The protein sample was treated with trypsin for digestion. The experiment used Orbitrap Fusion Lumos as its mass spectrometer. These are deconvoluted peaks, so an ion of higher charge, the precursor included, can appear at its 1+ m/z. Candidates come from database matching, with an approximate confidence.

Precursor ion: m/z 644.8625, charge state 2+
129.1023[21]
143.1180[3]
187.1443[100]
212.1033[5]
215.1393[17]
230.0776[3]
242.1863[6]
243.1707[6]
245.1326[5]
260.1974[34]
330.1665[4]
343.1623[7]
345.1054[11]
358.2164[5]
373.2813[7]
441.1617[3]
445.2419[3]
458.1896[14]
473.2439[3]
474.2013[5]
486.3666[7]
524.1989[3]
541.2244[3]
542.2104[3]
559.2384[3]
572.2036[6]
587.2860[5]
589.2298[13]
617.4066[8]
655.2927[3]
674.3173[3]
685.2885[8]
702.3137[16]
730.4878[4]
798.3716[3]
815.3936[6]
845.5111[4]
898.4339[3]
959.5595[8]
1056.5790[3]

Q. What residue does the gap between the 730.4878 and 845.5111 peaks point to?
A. With a residue mass of 115.0269, aspartate (D) matches the gap of 115.0233.

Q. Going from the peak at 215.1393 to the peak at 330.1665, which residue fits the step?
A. The peaks are 115.0272 apart, matching aspartate (D) with residue mass 115.0269.

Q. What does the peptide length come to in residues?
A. It has 11 residues.

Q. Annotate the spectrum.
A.
mz,ion
187.1443,a2
215.1393,b2
230.0776,internal DN
242.1863,y2-H2O
243.1707,y2-NH3
245.1326,internal IM
260.1974,y2
330.1665,b3
343.1623,internal LDN
345.1054,internal DND
358.2164,internal IML
373.2813,y3
458.1896,internal LDND
473.2439,internal DIML
474.2013,internal NDIM
486.3666,y4
541.2244,b5-H2O
542.2104,b5-NH3
559.2384,b5
617.4066,y5
655.2927,b6-NH3
730.4878,y6
845.5111,y7
898.4339,b8-H2O
959.5595,y8
1056.5790,y9-H2O

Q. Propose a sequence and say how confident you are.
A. TLDNDIMLIKL - confident, 99%

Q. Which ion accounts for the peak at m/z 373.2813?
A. At m/z 373.2813: y3, corresponding to the last 3 residues (IKL), charge 1+.

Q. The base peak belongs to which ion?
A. m/z 187.1443 is labelled a2, which refers to the first 2 residues (TL), charge 1+, minus CO.

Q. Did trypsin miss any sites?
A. The number of missed sites is 1: after K10.

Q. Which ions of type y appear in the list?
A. y2, y3, y4, y5, y6, y7 and y8.